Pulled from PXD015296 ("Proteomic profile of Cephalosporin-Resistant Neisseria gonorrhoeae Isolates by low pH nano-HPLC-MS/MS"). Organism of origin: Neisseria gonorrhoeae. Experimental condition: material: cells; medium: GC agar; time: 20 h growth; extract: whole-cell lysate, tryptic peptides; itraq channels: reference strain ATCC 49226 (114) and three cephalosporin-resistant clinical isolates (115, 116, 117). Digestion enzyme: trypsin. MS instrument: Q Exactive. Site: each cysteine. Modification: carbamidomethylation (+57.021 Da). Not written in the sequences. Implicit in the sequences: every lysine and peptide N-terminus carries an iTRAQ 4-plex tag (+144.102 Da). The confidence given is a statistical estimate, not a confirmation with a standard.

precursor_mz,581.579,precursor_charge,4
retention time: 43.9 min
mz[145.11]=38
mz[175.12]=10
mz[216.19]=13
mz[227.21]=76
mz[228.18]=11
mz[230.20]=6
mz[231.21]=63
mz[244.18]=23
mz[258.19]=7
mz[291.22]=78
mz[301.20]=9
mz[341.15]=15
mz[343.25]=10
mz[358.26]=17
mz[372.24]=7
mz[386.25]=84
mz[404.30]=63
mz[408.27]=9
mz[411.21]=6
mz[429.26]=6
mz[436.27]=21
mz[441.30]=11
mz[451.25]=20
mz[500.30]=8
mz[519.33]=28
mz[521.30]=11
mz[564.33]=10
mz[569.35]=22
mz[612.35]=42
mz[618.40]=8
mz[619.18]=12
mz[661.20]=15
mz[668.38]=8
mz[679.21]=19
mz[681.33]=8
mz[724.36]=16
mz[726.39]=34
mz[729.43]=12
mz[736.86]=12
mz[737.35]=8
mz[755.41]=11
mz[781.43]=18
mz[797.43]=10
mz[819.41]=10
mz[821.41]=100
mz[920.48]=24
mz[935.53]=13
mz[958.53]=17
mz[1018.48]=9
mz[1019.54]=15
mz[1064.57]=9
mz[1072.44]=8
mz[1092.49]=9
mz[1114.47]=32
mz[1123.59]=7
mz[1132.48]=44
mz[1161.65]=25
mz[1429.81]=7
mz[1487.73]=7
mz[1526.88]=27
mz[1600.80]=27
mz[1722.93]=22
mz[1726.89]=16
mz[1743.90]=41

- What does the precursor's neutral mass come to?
  Computed: 2322.287 Da. Method: (m/z − 1.00728) × 4.

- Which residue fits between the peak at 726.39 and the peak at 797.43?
  Peak-to-peak difference 71.04; matches alanine (A), residue mass 71.04.

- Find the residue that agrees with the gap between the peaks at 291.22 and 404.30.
  Spacing 113.08 -> leucine or isoleucine (L/I), residue mass 113.08.

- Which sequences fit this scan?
  IGAPENAPAKQPDQVDIK, 99%

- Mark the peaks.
  291.22 [y1]; 404.30 [y2]; 519.33 [y3]; 618.40 [y4]; 958.53 [y7]; 1526.88 [y11]; 258.19 [b1]; 386.25 [b3]; 612.35 [b5]; 726.39 [b6]; 797.43 [b7]; 729.43 [y5-NH3]; 230.20 [a1]; 358.26 [a3]; 341.15 [PEN internal]; 441.30 [PAK internal]; 569.35 [PAKQ internal]; 781.43 [PAKQPD internal]; 145.11 [cleaved tag]
Likely interfering peptide: VVPCICK [z=2] - 343.25 [b2]; 451.25 [y2]; 564.33 [y3]; 724.36 [y4]; 821.41 [y5]; 920.48 [y6]